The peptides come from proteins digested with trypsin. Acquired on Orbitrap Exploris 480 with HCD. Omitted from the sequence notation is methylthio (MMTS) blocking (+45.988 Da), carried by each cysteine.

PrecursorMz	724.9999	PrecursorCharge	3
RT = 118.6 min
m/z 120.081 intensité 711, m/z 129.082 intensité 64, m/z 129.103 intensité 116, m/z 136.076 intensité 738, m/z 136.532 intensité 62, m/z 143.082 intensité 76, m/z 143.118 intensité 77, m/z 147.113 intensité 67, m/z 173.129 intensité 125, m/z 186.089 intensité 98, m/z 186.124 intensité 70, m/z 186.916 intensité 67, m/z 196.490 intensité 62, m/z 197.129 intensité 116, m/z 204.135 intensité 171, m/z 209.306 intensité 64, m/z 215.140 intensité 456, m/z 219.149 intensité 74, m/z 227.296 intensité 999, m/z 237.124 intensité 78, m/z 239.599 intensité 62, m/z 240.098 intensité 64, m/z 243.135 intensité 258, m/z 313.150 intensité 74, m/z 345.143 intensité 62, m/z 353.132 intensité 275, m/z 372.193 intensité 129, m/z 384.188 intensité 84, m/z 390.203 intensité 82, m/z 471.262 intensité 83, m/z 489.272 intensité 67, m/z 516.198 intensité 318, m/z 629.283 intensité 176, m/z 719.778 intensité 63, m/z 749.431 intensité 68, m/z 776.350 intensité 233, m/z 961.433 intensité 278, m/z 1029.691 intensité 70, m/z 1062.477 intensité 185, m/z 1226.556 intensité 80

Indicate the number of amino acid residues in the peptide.
19 residues in total.

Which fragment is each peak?
y1	147.113
y2	204.135
y3	353.132
y4	516.198
y5	629.283
y6	776.350
y8	961.433
y9	1062.477
b2	243.135
b3	390.203
b4	489.272
y1-H2O	129.103
y2-H2O	186.124
b3-H2O	372.193
b4-H2O	471.262
a2	215.140
int AA	143.082
int GQ	186.089
imm F	120.081
imm Y	136.076

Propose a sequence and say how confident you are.
1) ELFVAAEGMYTGQFLYCGK - 99%

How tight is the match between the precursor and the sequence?
Calculated m/z: 724.9983; error: +2.2 ppm.

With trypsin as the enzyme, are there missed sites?
Zero.